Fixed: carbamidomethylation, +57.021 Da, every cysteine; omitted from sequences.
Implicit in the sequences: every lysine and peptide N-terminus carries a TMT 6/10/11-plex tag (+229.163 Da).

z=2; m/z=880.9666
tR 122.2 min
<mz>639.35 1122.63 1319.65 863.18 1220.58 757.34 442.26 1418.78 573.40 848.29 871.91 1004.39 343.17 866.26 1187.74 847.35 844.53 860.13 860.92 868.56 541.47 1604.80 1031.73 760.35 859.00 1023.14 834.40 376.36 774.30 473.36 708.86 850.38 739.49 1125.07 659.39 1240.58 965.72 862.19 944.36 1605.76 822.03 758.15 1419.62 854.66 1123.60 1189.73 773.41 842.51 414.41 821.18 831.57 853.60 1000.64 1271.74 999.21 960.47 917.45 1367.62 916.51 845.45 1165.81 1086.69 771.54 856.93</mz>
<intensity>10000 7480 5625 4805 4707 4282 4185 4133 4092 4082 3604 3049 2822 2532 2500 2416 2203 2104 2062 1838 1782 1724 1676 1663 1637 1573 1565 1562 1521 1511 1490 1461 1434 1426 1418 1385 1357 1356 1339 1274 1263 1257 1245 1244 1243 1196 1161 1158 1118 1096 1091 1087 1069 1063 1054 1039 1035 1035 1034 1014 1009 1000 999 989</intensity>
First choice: LVVSESYDTYISR, secure
PTMs: only the fixed ones
Molecular formula: C76[13C]4H126N17[15N]O26
Calculated mass: 1759.9195 Da
Intensity explained: 46%
Bonds covered: 6 of 12
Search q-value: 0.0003
Neutral mass: 1759.919 Da
Peak assignments: 639.35 is y5 | 917.45 is y7 | 1004.39 is y8 | 1220.58 is y10 | 1319.65 is y11 | 1418.78 is y12 | 343.17 is b1 | 442.26 is b2 | 541.47 is b3 | 757.34 is b5 | 844.53 is b6 | 1122.63 is b8 | 739.49 is b5-H2O | 414.41 is a2 | 871.91 is precursor-H2O^2+ | 758.15 is b5 13C | 845.45 is b6 13C | 1123.60 is b8 13C | 1419.62 is y12 13C

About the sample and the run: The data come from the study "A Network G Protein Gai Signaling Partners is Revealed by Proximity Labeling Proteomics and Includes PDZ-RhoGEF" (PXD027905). Derived from Homo sapiens. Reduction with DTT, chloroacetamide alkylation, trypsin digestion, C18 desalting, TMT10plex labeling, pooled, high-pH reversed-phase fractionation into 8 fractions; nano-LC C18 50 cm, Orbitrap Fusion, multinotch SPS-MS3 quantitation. The peptides come from proteins digested with trypsin. Acquisition: CID on Orbitrap Fusion. Fragment masses are of low resolution, good to about 0.5 m/z.